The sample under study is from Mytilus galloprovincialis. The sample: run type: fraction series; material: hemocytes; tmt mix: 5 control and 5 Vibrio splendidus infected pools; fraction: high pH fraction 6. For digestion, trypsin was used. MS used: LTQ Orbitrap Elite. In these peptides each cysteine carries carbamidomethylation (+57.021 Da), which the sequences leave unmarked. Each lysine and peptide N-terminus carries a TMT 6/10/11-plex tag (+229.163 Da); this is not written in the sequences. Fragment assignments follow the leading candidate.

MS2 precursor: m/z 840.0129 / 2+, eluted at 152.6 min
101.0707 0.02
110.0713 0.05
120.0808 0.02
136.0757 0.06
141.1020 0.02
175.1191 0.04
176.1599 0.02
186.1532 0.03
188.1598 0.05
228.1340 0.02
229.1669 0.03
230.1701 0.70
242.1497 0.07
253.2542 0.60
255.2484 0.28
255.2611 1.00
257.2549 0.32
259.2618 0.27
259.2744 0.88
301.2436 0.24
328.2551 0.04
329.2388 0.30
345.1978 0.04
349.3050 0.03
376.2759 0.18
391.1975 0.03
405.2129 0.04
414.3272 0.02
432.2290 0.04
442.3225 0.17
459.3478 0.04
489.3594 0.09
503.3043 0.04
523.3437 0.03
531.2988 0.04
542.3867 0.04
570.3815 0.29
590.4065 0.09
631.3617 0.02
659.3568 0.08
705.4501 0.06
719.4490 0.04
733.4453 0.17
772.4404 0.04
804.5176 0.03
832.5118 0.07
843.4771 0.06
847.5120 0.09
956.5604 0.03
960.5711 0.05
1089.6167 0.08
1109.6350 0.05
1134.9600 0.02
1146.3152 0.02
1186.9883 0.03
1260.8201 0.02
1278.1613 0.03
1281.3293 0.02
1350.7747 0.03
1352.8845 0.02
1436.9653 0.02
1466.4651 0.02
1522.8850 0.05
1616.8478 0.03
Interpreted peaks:
376.2759	y1
489.3594	y2
590.4065	y3
719.4490	y4
847.5120	y5
1109.6350	y7
1350.7747	y9
329.2388	b1
442.3225	b2
570.3815	b3
733.4453	b4
832.5118	b5
960.5711	b6
1089.6167	b7
301.2436	a1
414.3272	a2
542.3867	a3
705.4501	a4
804.5176	a5
391.1975	internal QYV
405.2129	internal LQY
101.0707	imm(Q)
136.0757	imm(Y)
230.1701	intact tag
Ranking:
1. VLQYVQETLK: confident
Theoretical neutral mass: 1678.0071 Da
Error: +2.5 ppm
Share of listed intensity explained: 39%
Bond coverage: 9 of 9
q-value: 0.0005
Order taken from the database: none